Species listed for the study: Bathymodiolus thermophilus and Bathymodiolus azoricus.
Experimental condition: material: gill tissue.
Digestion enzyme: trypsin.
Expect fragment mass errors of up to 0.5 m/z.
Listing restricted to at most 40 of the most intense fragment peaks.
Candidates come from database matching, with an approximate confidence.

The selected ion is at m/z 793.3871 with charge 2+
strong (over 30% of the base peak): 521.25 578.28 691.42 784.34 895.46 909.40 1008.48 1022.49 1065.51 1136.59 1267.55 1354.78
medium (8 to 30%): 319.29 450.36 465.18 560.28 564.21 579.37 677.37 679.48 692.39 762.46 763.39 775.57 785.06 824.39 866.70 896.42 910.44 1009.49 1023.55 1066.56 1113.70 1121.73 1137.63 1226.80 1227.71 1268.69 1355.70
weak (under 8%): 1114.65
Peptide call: DYDAVLFAIGAMSGR - confident, 99%
Error: -0.6 ppm | Intensity explained: 92% | Observed mass: 1584.760 Da | Order not fixed by the main ion series: D1-A4, G14-R15
Explained peaks: y3+ 319.29; y4+ 450.36; b4+ 465.18; y5+ 521.25; y6-H2O+ 560.28; b5+ 564.21; y6+ 578.28; y6+ 13C 579.37; b6+ 677.37; y7+ 691.42; y7+ 13C 692.39; y8+ 762.46; y8+ 13C 763.39; prec-H2O++ 784.34; b7+ 824.39; b8+ 895.46; b8+ 13C 896.42; y9+ 909.40; y9+ 13C 910.44; b9+ 1008.48; b9+ 13C 1009.49; y10+ 1022.49; y10+ 13C 1023.55; b10+ 1065.51; b10+ 13C 1066.56; y11+ 1121.73; b11+ 1136.59; b11+ 13C 1137.63; b12+ 1267.55; b12+ 13C 1268.69; b13+ 1354.78; b13+ 13C 1355.70